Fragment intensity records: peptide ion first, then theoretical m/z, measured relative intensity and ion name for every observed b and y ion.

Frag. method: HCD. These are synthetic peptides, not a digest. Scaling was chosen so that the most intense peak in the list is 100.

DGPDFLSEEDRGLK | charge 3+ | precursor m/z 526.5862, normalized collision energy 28
147.113 <12%>(y1) 173.056 <18%>(b2)
237.163 <6%>(y4^2) 270.108 <9%>(b3)
294.677 <6%>(y5^2) 359.198 <3%>(y6^2)
385.135 <6%>(b4) 423.719 <6%>(y7^2)
467.235 <79%>(y8^2) 473.319 <9%>(y4)
523.777 <100%>(y9^2) 532.204 <3%>(b5)
588.346 <3%>(y5) 597.312 <82%>(y10^2)
654.825 <94%>(y11^2) 703.352 <64%>(y12^2)
717.389 <6%>(y6) 731.862 <9%>(y13^2)
846.432 <3%>(y7) 933.464 <12%>(y8)

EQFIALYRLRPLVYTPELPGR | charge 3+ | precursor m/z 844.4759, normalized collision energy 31
175.119 <41%>(y1) 232.140 <1%>(y2)
258.108 <60%>(b2) 329.193 <26%>(y3)
334.690 <7%>(y6^2) 385.214 <1%>(y7^2)
405.177 <32%>(b3) 442.277 <76%>(y4)
518.261 <6%>(b4) 589.298 <5%>(b5)
621.348 <2%>(y11^2) 645.870 <51%>(b10^2)
668.373 <44%>(y6) 694.396 <5%>(b11^2)
699.399 <6%>(y12^2) 702.382 <1%>(b6)
750.938 <2%>(b12^2) 755.941 <12%>(y13^2)
769.420 <12%>(y7) 800.472 <7%>(b13^2)
833.991 <2%>(y14^2) 882.004 <6%>(b14^2)
915.523 <5%>(y15^2) 932.484 <36%>(y8)
972.065 <8%>(y16^2) 981.054 <6%>(b16^2)
1007.583 <15%>(y17^2) 1021.547 <2%>(b8)
1031.552 <31%>(y9) 1045.575 <100%>(b17^2)
1064.125 <6%>(y18^2) 1102.117 <28%>(b18^2)
1137.660 <8%>(y19^2) 1144.636 <2%>(y10)
1241.689 <42%>(y11)

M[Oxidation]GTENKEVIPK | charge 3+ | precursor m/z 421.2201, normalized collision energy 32
147.113 <15%>(y1) 205.064 <4%>(b2)
244.166 <100%>(y2) 357.250 <10%>(y3)
403.671 <2%>(b7^2) 414.253 <4%>(y7^2)
456.318 <7%>(y4) 478.774 <1%>(y8^2)
529.298 <2%>(y9^2) 557.809 <3%>(y10^2)
585.361 <9%>(y5) 806.335 <3%>(b7)

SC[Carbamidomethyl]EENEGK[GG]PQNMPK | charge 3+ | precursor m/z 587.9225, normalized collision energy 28
147.113 <2%>(y1) 244.166 <13%>(y2)
248.070 <20%>(b2) 357.684 <28%>(y6^2)
375.206 <2%>(y3) 377.113 <4%>(b3)
478.753 <3%>(y7^2) 489.249 <5%>(y4)
506.155 <4%>(b4) 507.263 <4%>(y8^2)
524.704 <3%>(b8^2) 571.785 <1%>(y9^2)
617.308 <3%>(y5) 620.198 <3%>(b5)
628.806 <5%>(y10^2) 637.259 <1%>(b10^2)
693.328 <7%>(y11^2) 714.360 <100%>(y6)
749.241 <6%>(b6) 757.849 <24%>(y12^2)
806.262 <4%>(b7) 837.864 <3%>(y13^2)
956.498 <2%>(y7) 1013.520 <5%>(y8)
1048.400 <5%>(b8) 1142.562 <1%>(y9)
1256.605 <1%>(y10)

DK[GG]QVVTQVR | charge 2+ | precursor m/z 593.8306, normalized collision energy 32
175.119 <10%>(y1) 274.187 <6%>(y2)
358.172 <17%>(b2) 402.246 <9%>(y3)
457.241 <1%>(b7^2) 486.231 <18%>(b3)
503.294 <44%>(y4) 536.317 <9%>(y8^2)
585.299 <12%>(b4) 602.362 <67%>(y5)
684.367 <5%>(b5) 701.430 <70%>(y6)
785.415 <1%>(b6) 829.489 <100%>(y7)

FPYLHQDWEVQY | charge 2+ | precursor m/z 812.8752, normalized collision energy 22
182.081 <4%>(y1) 245.128 <2%>(b2)
310.140 <56%>(y2) 408.192 <2%>(b3)
409.208 <14%>(y3) 538.251 <3%>(y4)
544.253 <4%>(b8^2) 608.775 <51%>(b9^2)
609.283 <19%>(y9^2) 658.309 <50%>(b10^2)
722.338 <100%>(b11^2) 724.330 <2%>(y5)
739.341 <3%>(y11^2) 786.393 <5%>(b6)
901.420 <6%>(b7) 1087.500 <10%>(b8)
1104.474 <2%>(y8) 1216.542 <34%>(b9)
1217.559 <14%>(y9) 1315.611 <65%>(b10)
1443.669 <3%>(b11)

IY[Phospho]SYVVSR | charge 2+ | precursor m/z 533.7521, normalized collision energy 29
175.119 <5%>(y1) 262.151 <12%>(y2)
355.695 <1%>(y6^2) 357.121 <39%>(b2)
361.219 <20%>(y3) 444.153 <13%>(b3)
460.288 <18%>(y4) 607.216 <6%>(b4)
623.351 <17%>(y5) 706.285 <3%>(b5)
710.383 <100%>(y6) 953.413 <68%>(y7)

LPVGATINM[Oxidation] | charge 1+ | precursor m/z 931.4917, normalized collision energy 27
166.053 <7%>(y1) 211.144 <13%>(b2)
280.096 <75%>(y2) 310.213 <8%>(b3)
367.234 <11%>(b4) 393.180 <17%>(y3)
438.271 <46%>(b5) 494.228 <24%>(y4)
539.319 <100%>(b6) 565.265 <5%>(y5)
622.286 <31%>(y6) 652.403 <79%>(b7)
766.446 <53%>(b8) 818.408 <42%>(y8)